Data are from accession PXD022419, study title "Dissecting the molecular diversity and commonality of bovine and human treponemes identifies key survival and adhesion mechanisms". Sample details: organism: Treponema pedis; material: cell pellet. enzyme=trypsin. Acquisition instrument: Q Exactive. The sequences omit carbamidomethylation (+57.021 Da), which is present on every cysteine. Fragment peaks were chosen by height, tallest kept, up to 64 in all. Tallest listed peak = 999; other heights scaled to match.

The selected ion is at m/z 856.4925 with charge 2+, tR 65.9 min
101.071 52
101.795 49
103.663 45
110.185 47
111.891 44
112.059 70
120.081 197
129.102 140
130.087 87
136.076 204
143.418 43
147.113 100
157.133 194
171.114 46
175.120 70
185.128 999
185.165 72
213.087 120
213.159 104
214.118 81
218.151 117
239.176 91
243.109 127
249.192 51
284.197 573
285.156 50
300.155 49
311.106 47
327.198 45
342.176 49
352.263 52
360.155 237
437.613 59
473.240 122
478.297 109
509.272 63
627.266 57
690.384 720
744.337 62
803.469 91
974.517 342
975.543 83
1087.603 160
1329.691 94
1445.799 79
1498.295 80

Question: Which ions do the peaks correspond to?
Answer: y1 147.113, y2 218.151, y4 478.297, y6 690.384, y7 803.469, y9 974.517, y10 1087.603, y12 1329.691, b2 185.128, b3 284.197, y1-H2O 129.102, y1-NH3 130.087, a2 157.133, int. AV 171.114, int. PD 213.087, int. VN 214.118, int. NQ 243.109, int. LGN 285.156, int. VNQ 342.176, int. PDF 360.155, int. LPDF 473.240, imm Q 101.071, imm F 120.081

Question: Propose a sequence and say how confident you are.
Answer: IAVVNQLGNLPDFLAK, 0.99

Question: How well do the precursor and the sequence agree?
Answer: Expected m/z 856.4907; deviation +2.1 ppm.

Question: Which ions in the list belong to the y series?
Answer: y1, y2, y4, y6, y7, y9, y10 and y12.

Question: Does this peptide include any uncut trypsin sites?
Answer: There are none.

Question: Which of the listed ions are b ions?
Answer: b2 and b3.